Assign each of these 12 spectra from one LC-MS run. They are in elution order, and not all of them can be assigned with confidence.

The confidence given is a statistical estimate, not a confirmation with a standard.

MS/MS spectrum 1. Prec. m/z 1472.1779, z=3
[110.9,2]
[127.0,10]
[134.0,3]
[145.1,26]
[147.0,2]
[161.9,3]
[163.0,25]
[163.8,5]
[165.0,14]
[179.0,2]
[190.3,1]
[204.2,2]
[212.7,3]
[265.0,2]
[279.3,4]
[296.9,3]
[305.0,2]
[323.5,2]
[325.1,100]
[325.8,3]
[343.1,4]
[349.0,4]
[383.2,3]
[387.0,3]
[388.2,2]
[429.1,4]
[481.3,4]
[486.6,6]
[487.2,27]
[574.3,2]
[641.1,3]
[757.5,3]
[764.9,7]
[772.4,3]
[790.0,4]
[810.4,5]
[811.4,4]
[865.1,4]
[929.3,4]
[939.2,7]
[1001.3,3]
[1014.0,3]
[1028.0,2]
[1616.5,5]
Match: none found

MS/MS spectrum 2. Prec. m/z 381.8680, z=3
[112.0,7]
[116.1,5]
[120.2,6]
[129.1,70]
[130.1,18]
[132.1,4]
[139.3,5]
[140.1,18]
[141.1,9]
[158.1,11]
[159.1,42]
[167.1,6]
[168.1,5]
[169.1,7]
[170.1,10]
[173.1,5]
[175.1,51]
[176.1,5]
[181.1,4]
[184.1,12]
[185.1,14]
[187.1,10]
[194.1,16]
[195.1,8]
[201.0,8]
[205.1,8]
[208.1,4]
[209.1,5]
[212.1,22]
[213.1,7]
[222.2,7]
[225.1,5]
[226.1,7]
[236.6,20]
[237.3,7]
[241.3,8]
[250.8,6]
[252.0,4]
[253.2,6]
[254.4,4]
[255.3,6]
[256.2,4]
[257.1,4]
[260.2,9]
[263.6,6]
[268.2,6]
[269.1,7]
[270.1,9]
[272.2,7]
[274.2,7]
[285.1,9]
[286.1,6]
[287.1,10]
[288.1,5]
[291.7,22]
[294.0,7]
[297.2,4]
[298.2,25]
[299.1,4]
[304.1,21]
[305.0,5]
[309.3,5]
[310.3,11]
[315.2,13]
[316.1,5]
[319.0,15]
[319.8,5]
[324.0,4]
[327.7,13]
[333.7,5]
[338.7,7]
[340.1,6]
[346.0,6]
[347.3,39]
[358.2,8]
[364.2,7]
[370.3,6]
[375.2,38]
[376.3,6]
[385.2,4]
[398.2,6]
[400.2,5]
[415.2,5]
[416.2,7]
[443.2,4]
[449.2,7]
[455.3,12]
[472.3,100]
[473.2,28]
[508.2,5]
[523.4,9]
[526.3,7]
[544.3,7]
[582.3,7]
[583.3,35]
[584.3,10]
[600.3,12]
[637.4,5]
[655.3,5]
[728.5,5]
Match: QTWKQPAER 95%
Molecular formula: C50H78N16O15; Share of listed intensity explained: 39%
Matched peaks:
m/z 158.1: y1-NH3
m/z 159.1: immonium W
m/z 175.1: y1
m/z 212.1: b2-H2O
m/z 236.6: y4^2
m/z 287.1: y2-NH3
m/z 304.1: y2
m/z 327.7: b5-H2O^2
m/z 375.2: y3
m/z 376.3: y3 isotope
m/z 416.2: b3
m/z 455.3: y4-NH3
m/z 472.3: y4
m/z 473.2: y4 isotope
m/z 544.3: b4
m/z 583.3: y5-NH3
m/z 584.3: y5-NH3 isotope
m/z 600.3: y5
m/z 728.5: y6

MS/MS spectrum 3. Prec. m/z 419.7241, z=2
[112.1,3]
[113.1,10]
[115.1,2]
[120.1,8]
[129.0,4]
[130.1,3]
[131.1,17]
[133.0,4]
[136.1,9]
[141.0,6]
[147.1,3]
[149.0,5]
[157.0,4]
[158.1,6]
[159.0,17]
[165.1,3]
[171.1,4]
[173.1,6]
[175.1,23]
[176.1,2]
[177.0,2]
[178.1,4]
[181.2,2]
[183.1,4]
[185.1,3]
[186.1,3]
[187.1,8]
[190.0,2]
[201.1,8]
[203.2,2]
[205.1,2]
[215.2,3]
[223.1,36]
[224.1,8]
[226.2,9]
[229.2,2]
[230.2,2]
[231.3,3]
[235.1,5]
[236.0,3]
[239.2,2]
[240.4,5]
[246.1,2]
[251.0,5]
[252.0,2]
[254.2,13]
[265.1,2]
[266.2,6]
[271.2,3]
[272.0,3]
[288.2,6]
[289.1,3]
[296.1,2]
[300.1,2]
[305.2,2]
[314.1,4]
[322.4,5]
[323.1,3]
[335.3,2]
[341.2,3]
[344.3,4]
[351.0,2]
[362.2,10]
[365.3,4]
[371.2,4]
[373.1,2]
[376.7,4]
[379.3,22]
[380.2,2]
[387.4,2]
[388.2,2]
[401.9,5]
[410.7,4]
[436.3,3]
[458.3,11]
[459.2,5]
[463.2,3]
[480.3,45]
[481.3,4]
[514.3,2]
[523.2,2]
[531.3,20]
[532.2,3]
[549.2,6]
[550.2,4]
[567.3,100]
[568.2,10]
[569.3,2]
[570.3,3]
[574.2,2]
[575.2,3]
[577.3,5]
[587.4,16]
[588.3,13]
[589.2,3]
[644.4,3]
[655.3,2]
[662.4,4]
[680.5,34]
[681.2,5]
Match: GTLSTGFR 98%
Molecular formula: C36H59N11O12; Share of listed intensity explained: 47%
Matched peaks:
m/z 120.1: immonium F
m/z 131.1: a2
m/z 141.0: b2-H2O
m/z 158.1: y1-NH3
m/z 159.0: b2
m/z 175.1: y1
m/z 254.2: b3-H2O
m/z 305.2: y2-NH3
m/z 362.2: y3-NH3
m/z 379.3: y3
m/z 380.2: y3 isotope
m/z 463.2: y4-NH3
m/z 480.3: y4
m/z 481.3: y4 isotope
m/z 567.3: y5
m/z 568.2: y5 isotope
m/z 662.4: y6-H2O
m/z 680.5: y6

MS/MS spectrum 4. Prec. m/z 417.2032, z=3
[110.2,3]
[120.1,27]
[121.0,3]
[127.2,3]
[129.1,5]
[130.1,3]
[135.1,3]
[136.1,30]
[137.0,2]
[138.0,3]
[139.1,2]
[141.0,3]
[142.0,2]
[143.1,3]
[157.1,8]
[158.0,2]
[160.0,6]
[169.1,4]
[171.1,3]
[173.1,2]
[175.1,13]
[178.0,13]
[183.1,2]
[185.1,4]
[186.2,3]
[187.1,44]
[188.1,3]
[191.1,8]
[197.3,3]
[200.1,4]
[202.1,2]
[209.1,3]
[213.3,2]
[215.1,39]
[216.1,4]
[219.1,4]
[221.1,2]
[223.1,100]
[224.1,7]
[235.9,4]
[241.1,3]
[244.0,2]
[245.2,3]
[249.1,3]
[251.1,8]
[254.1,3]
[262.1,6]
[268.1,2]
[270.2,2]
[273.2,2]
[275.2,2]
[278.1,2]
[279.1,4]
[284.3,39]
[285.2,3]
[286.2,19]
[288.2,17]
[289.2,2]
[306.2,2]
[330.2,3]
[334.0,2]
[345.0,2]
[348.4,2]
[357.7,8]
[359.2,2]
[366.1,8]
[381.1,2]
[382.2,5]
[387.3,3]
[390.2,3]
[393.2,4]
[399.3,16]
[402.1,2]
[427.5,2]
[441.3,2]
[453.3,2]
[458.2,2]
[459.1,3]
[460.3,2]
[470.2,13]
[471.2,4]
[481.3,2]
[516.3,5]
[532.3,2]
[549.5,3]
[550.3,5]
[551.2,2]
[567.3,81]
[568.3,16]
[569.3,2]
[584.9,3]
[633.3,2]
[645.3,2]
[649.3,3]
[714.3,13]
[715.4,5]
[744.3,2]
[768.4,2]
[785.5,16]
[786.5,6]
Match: unknown

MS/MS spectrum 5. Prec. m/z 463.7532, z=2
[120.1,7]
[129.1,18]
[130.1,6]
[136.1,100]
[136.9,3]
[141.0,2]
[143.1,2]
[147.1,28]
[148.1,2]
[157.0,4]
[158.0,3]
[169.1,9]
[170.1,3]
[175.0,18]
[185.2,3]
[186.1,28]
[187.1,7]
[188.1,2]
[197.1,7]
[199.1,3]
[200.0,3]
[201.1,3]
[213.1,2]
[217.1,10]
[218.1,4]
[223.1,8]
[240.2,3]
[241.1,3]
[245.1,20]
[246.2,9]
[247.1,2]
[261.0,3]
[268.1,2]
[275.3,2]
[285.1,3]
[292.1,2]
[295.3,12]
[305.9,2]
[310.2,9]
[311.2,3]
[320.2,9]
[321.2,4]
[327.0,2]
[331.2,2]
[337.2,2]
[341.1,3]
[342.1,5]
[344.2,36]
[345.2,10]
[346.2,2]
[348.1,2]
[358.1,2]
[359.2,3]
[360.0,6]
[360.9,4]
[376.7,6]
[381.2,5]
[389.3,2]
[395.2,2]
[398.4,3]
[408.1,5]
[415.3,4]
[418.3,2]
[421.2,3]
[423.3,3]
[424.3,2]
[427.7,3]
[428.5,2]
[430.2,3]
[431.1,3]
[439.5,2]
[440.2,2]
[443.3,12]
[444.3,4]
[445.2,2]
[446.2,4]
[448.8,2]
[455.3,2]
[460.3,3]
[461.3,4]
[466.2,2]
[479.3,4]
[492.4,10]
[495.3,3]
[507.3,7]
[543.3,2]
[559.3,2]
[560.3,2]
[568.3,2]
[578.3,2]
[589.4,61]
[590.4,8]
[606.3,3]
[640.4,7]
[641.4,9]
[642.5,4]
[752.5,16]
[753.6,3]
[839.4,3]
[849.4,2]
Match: SSYPFVVK 98%
Molecular formula: C45H67N9O12; Share of listed intensity explained: 46%
Matched peaks:
m/z 120.1: immonium F
m/z 129.1: y1-H2O
m/z 136.1: immonium Y
m/z 147.1: y1 or a2
m/z 157.0: b2-H2O
m/z 175.0: b2
m/z 246.2: y2
m/z 295.3: y5^2
m/z 310.2: a3
m/z 320.2: b3-H2O
m/z 492.4: y4
m/z 589.4: y5
m/z 590.4: y5 isotope
m/z 752.5: y6
m/z 753.6: y6 isotope
m/z 839.4: y7

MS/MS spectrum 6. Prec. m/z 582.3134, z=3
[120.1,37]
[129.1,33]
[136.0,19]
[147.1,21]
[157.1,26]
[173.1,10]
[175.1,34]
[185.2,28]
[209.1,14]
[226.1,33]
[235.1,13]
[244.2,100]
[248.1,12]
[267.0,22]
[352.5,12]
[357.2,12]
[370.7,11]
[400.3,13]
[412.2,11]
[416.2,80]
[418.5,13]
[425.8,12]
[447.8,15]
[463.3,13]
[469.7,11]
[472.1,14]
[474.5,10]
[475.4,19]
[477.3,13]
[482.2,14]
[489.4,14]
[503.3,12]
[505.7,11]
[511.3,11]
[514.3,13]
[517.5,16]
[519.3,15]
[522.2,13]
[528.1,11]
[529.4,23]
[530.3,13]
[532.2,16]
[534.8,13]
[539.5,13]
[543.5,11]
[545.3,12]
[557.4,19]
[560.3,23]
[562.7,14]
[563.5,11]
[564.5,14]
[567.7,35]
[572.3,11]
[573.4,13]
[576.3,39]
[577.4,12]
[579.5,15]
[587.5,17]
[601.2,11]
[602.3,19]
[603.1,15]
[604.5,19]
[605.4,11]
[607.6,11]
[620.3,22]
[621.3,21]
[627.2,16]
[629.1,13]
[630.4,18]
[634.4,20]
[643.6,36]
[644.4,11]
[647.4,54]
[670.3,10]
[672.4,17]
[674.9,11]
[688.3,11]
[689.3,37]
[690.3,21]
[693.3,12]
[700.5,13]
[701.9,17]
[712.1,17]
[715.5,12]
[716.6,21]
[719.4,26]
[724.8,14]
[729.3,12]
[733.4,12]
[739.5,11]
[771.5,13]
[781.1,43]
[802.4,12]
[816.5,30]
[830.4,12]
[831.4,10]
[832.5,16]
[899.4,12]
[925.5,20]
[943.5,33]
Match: IAELRSDGTISGGMIPK 99%
Molecular formula: C74H129N21O25S; Share of listed intensity explained: 30%
Matched peaks:
m/z 129.1: y1-H2O
m/z 147.1: y1
m/z 157.1: a2
m/z 185.2: b2
m/z 226.1: y2-H2O
m/z 244.2: y2
m/z 357.2: y3
m/z 545.3: y5
m/z 572.3: b11^2
m/z 576.3: precursor-H2O^3
m/z 602.3: y6
m/z 670.3: b6
m/z 672.4: y7-NH3
m/z 689.3: y7
m/z 690.3: y7 isotope
m/z 716.6: y14^2
m/z 781.1: y15^2
m/z 802.4: y8
m/z 816.5: y16^2
m/z 943.5: b9

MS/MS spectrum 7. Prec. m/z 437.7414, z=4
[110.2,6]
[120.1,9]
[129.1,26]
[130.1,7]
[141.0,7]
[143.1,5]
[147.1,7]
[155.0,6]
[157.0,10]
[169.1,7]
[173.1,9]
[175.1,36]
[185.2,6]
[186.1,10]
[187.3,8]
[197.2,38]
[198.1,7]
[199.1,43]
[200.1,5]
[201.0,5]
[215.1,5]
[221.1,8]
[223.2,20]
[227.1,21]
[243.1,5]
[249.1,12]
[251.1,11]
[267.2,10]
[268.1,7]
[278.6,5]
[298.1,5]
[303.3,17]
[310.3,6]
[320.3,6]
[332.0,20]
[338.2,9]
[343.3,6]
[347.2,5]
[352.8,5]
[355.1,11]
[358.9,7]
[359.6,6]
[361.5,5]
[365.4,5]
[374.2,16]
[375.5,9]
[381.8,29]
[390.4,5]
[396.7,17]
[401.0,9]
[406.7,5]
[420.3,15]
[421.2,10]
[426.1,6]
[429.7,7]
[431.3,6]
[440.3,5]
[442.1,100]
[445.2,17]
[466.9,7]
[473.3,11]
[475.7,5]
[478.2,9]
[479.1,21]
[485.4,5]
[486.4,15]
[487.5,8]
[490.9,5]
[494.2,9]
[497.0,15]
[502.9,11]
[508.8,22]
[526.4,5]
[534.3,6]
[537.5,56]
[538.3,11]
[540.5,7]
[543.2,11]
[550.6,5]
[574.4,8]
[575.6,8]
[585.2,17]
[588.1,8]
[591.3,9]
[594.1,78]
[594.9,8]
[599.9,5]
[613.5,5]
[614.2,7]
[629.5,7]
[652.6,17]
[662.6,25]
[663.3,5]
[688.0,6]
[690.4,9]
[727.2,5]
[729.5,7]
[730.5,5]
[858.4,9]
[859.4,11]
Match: [Gln->pyro-Glu]-QLAEHLTRLEEAAKR 95%
Molecular formula: C75H126N24O24; Share of listed intensity explained: 38%
Matched peaks:
m/z 157.0: y1-H2O
m/z 175.1: y1
m/z 197.2: a2
m/z 223.2: y4^2
m/z 303.3: y2
m/z 338.2: b6^2
m/z 374.2: y3
m/z 442.1: y11^3
m/z 445.2: y4
m/z 508.8: y13^3
m/z 537.5: y9^2
m/z 574.4: y5
m/z 594.1: y10^2
m/z 652.6: b11^2
m/z 662.6: y11^2

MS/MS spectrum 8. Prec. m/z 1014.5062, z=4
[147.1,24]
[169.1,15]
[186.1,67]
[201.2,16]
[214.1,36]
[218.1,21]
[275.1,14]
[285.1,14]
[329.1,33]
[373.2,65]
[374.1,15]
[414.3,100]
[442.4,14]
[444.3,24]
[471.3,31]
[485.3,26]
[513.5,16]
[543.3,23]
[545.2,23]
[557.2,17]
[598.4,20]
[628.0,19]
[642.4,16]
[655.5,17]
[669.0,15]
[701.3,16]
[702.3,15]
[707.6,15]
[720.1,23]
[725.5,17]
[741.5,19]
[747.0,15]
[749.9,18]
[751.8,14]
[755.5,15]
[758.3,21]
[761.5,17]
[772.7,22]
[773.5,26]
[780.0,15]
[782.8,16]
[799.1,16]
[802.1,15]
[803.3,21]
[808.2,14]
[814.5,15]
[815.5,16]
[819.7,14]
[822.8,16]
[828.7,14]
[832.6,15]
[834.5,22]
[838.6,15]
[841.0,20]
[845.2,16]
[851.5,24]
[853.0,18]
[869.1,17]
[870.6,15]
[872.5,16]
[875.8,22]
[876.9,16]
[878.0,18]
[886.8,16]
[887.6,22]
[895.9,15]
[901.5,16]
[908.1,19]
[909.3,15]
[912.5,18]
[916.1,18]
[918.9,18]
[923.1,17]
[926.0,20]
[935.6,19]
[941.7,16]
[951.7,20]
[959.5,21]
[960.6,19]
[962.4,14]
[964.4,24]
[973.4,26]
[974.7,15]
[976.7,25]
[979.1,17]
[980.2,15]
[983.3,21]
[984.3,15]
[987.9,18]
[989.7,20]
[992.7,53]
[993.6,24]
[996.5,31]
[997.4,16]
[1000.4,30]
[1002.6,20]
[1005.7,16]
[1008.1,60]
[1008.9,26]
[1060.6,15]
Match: not identified

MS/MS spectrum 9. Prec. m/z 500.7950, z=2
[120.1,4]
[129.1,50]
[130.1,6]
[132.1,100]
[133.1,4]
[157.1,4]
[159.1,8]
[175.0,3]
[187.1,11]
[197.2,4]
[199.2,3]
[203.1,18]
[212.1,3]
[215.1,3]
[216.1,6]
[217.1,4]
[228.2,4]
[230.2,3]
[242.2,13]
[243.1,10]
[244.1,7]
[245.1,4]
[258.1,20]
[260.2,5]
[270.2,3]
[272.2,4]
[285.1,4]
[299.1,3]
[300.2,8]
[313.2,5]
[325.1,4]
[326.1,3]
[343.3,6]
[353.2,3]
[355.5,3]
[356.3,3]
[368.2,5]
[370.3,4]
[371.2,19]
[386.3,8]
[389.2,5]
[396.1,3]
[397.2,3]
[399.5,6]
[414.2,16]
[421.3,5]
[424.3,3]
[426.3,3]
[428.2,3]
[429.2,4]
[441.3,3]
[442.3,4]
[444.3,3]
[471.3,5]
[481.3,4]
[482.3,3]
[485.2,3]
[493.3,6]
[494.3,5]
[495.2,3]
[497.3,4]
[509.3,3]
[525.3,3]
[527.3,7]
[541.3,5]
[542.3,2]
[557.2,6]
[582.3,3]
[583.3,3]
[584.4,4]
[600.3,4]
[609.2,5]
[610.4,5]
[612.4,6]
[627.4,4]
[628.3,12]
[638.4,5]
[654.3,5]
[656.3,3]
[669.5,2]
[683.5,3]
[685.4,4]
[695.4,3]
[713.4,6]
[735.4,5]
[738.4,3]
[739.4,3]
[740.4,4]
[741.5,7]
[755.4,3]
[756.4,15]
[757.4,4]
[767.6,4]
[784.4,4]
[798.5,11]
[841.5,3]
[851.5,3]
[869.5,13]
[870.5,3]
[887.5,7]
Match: IKAWLEGAL 90%
Molecular formula: C48H77N11O12; Share of listed intensity explained: 31%
Matched peaks:
m/z 132.1: y1
m/z 159.1: immonium W
m/z 203.1: y2
m/z 242.2: b2
m/z 260.2: y3
m/z 313.2: b3
m/z 371.2: y4-H2O or b6^2
m/z 481.3: b4-H2O
m/z 612.4: b5
m/z 798.5: b7
m/z 851.5: b8-H2O
m/z 869.5: b8

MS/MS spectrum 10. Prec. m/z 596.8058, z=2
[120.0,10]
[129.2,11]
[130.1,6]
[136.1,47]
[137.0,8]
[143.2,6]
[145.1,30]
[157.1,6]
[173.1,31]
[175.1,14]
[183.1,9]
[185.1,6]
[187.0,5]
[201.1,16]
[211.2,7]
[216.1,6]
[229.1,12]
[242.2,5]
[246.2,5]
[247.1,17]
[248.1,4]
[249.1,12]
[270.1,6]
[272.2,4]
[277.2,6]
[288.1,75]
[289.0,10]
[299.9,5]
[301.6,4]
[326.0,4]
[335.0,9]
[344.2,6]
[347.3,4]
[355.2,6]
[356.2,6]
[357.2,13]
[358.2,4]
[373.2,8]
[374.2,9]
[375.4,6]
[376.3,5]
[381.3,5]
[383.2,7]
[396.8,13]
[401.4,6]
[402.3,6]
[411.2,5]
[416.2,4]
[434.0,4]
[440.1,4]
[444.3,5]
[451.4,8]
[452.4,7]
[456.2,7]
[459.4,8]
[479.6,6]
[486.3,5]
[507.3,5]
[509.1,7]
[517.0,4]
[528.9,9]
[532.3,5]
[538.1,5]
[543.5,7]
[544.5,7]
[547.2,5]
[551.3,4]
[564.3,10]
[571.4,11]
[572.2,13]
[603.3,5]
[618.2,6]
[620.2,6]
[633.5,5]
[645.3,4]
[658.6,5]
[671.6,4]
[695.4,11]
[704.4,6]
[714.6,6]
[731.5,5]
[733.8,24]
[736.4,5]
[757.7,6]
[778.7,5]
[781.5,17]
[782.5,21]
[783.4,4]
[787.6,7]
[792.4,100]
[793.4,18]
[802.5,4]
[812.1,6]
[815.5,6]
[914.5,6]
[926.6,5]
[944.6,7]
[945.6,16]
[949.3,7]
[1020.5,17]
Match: TADLPMLFER 98%
Molecular formula: C53H85N13O16S; Share of listed intensity explained: 36%
Matched peaks:
m/z 120.0: immonium F
m/z 145.1: a2
m/z 157.1: y1-H2O
m/z 173.1: b2
m/z 175.1: y1
m/z 270.1: b3-H2O
m/z 288.1: b3
m/z 373.2: a4
m/z 383.2: b4-H2O
m/z 396.8: y6^2
m/z 564.3: y4
m/z 695.4: y5
m/z 792.4: y6
m/z 793.4: y6 isotope
m/z 1020.5: y8

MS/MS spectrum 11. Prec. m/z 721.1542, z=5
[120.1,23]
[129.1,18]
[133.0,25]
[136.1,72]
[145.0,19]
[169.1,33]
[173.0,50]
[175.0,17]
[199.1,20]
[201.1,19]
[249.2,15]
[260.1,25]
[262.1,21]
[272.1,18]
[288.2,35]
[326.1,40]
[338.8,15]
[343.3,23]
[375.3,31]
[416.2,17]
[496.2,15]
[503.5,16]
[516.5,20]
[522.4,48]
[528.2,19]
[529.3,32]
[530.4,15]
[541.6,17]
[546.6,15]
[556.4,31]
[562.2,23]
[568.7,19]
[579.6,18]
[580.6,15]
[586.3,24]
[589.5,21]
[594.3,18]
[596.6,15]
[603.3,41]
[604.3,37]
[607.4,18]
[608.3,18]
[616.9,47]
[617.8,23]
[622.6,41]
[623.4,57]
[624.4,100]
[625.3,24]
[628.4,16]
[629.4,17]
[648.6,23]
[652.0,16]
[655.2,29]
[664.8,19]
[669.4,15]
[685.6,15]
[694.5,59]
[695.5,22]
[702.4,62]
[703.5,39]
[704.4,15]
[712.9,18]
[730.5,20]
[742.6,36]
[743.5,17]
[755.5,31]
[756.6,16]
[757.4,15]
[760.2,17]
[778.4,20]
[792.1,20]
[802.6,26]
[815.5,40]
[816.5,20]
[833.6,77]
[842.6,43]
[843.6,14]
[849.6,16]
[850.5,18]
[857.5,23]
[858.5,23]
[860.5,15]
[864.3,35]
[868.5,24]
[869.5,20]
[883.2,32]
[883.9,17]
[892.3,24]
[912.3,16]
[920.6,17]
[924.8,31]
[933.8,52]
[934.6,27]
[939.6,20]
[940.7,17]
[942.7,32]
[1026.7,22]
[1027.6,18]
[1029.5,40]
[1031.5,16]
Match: unidentified

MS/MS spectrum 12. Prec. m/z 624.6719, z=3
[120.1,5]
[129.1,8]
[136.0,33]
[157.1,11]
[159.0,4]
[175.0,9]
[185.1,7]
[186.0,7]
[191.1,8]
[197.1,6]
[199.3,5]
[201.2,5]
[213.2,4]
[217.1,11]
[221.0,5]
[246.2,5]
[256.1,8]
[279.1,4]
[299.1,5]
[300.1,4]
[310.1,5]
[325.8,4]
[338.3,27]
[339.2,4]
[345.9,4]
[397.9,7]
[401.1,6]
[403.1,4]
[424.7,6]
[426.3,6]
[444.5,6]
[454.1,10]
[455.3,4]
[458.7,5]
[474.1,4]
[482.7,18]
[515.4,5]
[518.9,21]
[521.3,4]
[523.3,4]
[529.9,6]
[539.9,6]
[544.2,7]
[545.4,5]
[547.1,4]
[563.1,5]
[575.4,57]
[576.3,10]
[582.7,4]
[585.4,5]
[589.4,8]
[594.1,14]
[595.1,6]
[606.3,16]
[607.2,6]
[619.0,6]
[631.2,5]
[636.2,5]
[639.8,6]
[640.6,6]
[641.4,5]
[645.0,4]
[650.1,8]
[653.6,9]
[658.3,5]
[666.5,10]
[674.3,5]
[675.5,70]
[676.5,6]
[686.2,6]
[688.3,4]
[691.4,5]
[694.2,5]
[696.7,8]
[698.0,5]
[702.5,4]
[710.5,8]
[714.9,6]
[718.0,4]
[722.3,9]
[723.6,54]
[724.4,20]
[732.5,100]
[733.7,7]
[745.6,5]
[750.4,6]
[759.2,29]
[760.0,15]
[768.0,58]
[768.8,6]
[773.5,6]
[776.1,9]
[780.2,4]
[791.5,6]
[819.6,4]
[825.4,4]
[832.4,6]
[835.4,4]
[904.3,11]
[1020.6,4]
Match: [Gln->pyro-Glu]-QLLANTVIENYRVERA 80%
Matched peaks:
m/z 136.0: immonium Y
m/z 197.1: a2
m/z 246.2: y2
m/z 338.3: b3
m/z 518.9: y8^2
m/z 523.3: b5
m/z 575.4: y9^2
m/z 606.3: b6-H2O
m/z 666.5: y11-H2O^2
m/z 675.5: y11^2
m/z 723.6: b7 or y12-H2O^2
m/z 732.5: y12^2
m/z 759.2: y13-H2O^2
m/z 768.0: y13^2

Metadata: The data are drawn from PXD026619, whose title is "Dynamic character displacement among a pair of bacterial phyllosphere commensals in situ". Species in the dataset: Rhizobium sp. Leaf68 and Sphingomonas sp. Leaf257. Digestion protease: trypsin. Fragmentation was carried out by HCD, with Orbitrap Fusion as the instrument. Fragment m/z values are accurate only to about 0.5.